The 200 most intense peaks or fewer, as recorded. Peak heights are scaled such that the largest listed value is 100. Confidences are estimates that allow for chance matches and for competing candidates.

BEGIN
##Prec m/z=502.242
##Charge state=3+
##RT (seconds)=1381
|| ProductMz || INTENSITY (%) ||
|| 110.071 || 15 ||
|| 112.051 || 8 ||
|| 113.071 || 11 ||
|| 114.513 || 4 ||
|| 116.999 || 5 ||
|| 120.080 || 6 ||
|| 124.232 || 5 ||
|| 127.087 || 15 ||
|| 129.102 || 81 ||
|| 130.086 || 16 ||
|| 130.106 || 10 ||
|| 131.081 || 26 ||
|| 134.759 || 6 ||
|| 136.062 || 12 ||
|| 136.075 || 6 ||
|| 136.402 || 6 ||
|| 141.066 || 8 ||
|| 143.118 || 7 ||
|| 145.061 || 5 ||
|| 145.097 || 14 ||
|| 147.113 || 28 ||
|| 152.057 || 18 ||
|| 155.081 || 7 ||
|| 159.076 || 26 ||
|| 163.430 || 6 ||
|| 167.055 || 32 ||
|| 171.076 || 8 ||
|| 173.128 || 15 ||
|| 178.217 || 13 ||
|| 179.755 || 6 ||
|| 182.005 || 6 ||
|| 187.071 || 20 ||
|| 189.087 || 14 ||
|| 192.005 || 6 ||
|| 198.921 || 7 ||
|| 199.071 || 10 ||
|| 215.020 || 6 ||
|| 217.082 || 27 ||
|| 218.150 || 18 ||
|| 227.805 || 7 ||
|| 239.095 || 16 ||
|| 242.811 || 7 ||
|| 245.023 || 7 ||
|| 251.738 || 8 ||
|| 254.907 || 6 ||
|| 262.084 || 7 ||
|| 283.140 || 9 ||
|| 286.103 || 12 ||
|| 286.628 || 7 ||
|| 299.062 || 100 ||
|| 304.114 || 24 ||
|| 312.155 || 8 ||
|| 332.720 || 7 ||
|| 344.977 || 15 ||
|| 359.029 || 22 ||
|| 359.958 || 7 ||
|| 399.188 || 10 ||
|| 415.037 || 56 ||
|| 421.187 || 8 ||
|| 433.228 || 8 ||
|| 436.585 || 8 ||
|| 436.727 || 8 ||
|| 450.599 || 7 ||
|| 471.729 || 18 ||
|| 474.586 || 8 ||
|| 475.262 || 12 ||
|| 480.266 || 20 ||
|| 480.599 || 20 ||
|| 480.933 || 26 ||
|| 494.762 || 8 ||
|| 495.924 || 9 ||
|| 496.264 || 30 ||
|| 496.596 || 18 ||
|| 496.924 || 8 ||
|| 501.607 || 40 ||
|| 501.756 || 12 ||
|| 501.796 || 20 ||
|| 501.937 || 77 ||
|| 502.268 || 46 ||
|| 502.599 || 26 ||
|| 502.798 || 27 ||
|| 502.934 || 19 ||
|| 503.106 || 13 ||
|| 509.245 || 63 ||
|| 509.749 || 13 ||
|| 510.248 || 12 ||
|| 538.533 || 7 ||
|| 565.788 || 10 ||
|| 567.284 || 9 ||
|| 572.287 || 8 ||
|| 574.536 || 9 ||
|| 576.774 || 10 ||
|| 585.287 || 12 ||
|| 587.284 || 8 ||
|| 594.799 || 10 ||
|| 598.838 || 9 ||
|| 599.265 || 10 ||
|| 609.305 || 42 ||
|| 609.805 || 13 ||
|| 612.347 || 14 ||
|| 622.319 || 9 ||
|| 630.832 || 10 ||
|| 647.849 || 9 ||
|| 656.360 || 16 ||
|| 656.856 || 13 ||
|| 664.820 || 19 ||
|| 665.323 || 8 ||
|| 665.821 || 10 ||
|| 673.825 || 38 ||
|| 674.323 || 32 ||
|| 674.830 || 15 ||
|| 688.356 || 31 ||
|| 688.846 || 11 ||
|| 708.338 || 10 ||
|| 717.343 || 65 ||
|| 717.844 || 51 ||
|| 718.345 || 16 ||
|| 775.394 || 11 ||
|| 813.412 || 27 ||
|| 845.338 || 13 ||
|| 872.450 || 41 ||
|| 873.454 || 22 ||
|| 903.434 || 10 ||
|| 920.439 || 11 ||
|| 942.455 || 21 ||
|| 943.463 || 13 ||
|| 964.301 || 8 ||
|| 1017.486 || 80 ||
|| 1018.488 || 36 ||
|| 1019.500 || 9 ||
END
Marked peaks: 920.439 (y8) | 1017.486 (y9 +P) | 509.245 (y9^2) | 565.788 (y10^2 +L) | 609.305 (y11^2 +S) | 673.825 (y12^2 +E) | 717.343 (y13^2 +S) | 159.076 (b2 +AS) | 585.287 (b6) | 187.071 (y2-H2O) | 664.820 (y12-H2O^2) | 708.338 (y13-H2O^2) | 141.066 (b2-H2O) | 131.081 (a2) | 286.103 (int SES-H2O) | 304.114 (int SES) | 509.749 (y9^2 iso1) | 510.248 (y9^2 iso2) | 609.805 (y11^2 iso1) | 665.323 (y12-H2O^2 iso1) | 665.821 (y12-H2O^2 iso2) | 674.323 (y12^2 iso1) | 674.830 (y12^2 iso2) | 717.844 (y13^2 iso1) | 718.345 (y13^2 iso2) | 1018.488 (y9 iso1) | 1019.500 (y9 iso2)
Proposed peptides:
1) ASESLPSKKDQEEG	good, 90%
Chemical formula: C61H101N17O27
Calculated mass: 1503.7053 Da
Bond coverage: 6 of 13
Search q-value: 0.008
Source protein: Metal cation symporter ZIP14 (SLC39A14, Q15043)
Location: 259-272
Organism: Homo sapiens
Stretches of unproven order: S7-G14

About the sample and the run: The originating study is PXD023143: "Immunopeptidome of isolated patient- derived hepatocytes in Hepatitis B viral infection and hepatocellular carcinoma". The sample under study is from Homo sapiens. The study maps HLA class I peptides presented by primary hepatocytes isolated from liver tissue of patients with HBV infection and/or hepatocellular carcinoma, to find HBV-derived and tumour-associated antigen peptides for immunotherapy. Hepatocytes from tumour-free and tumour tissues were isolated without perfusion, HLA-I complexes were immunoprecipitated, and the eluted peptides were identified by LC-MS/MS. Sample details: extract: HLA-I bound peptides (immunoprecipitation). Peptides analyzed as is, no protease digest. The measurements used Orbitrap Fusion Lumos as the mass spectrometer and HCD for fragmentation.